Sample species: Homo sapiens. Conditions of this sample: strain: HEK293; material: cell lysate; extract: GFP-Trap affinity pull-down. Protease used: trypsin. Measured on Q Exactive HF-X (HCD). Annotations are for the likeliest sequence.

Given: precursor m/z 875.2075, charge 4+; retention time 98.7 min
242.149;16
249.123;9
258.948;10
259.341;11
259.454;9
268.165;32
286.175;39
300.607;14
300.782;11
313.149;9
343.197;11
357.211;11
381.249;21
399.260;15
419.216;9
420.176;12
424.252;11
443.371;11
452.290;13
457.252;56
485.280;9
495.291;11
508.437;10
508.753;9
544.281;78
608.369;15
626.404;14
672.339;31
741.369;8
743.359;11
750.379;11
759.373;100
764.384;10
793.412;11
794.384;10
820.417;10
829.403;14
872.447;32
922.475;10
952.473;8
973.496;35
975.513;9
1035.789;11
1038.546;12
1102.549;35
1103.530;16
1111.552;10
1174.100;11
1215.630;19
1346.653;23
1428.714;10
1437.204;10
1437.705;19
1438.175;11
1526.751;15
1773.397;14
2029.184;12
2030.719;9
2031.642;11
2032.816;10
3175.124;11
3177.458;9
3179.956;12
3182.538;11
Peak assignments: none
Possible sequences: no confident match
Precursor neutral mass: 3496.801 Da